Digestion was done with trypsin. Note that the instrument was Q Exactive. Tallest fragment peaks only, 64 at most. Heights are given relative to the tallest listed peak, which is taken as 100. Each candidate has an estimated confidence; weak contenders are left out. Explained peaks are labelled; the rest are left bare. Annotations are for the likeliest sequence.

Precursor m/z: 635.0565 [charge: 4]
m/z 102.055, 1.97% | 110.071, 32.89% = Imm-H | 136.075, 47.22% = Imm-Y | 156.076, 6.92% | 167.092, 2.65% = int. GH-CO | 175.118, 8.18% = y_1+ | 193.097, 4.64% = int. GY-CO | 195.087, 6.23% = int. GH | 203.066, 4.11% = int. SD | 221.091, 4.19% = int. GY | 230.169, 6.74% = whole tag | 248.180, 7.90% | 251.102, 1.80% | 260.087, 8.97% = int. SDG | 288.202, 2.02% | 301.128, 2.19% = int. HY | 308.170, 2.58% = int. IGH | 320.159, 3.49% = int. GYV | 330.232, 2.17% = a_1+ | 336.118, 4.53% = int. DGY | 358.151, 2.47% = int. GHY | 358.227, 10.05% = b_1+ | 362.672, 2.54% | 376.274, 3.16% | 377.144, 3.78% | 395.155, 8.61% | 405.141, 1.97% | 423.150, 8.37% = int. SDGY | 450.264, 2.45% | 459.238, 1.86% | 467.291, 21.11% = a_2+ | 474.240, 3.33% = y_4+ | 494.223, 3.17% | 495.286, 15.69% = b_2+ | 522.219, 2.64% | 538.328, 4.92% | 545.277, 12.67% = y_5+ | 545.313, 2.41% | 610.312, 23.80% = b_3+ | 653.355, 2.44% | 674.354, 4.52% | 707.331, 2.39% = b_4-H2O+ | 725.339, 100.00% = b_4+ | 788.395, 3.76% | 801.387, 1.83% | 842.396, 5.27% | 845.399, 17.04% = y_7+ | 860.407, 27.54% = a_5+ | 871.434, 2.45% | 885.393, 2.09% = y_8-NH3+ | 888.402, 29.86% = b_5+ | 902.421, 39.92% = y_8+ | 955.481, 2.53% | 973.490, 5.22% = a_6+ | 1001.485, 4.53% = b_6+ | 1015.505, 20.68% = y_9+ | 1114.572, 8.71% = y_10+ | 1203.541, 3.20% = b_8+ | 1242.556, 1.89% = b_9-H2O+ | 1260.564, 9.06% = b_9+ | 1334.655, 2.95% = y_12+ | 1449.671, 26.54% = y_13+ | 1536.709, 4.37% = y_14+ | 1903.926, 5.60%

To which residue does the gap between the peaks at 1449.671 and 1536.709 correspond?
A difference of 87.038 is observed; it matches serine (S), residue mass 87.032.

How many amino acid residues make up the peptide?
20 residues long.

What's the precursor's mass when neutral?
First m/z − 1.00728, then × 4: 2536.197 Da.

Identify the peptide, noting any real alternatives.
[TMT6plex]-QHDDYISDGYVIGHYANNAR
P(correct): 0.99

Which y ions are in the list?
y1, y4, y5, y7, y8, y9, y10, y12, y13 and y14.

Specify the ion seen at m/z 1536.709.
Identity of m/z 1536.709: y_14+ - the last 14 residues (SDGYVIGHYANNAR), charge 1+.

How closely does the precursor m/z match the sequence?
Using the theoretical m/z of 635.0556, one obtains an error of +1.4 ppm.